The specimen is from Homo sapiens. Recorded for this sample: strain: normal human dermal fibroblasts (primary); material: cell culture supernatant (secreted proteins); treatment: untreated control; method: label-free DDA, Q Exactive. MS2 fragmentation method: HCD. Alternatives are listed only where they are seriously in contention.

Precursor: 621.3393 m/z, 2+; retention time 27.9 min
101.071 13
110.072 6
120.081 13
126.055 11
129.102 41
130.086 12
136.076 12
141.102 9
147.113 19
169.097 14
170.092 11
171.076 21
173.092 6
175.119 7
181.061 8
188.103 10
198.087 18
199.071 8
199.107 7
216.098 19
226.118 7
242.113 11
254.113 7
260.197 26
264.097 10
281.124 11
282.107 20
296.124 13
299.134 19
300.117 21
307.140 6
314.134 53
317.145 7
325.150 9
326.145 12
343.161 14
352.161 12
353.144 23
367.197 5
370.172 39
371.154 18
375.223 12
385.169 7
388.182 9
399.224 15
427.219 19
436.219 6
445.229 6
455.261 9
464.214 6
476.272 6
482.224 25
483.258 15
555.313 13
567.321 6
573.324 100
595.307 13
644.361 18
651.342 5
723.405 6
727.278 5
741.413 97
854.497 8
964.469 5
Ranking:
- QSTAIPAPTDLK 99%
Modifications: none; Molecular formula: C54H92N14O19; Theoretical neutral mass: 1240.6663 Da; Share of listed intensity explained: 72%; Bonds covered: 10 of 11; Protein: Fibronectin (FN1, P02751); Location: 1809-1820; Precursor neutral mass: 1240.664 Da; Residues whose order the peaks leave open: Q1-S2
Explained peaks:
101.071 13 a1
110.072 6 n/a
120.081 13 n/a
126.055 11 n/a
129.102 41 y1-H2O
130.086 12 y1-NH3
136.076 12 n/a
141.102 9 int. PA-CO
147.113 19 y1
169.097 14 int. PA
170.092 11 n/a
171.076 21 n/a
173.092 6 int. TA
175.119 7 n/a
181.061 8 n/a
188.103 10 a2
198.087 18 b2-H2O
199.071 8 b2-NH3
199.107 7 int. PT
216.098 19 b2
226.118 7 n/a
242.113 11 n/a
254.113 7 n/a
260.197 26 y2
264.097 10 n/a
281.124 11 n/a
282.107 20 n/a
296.124 13 int. PTD-H2O
299.134 19 b3-H2O
300.117 21 b3-NH3
307.140 6 n/a
314.134 53 int. PTD
317.145 7 b3
325.150 9 n/a
326.145 12 n/a
343.161 14 n/a
352.161 12 n/a
353.144 23 n/a
367.197 5 int. PAPT
370.172 39 b4-H2O
371.154 18 b4-NH3
375.223 12 y3
385.169 7 int. APTD
388.182 9 b4
399.224 15 n/a
427.219 19 int. PTDL
436.219 6 n/a
445.229 6 n/a
455.261 9 n/a
464.214 6 n/a
476.272 6 y4
482.224 25 int. PAPTD
483.258 15 b5-H2O
555.313 13 y5-H2O
567.321 6 n/a
573.324 100 y5
595.307 13 int. PAPTDL
644.361 18 y6
651.342 5 b7-H2O
723.405 6 y7-H2O
727.278 5 n/a
741.413 97 y7
854.497 8 y8
964.469 5 b10-H2O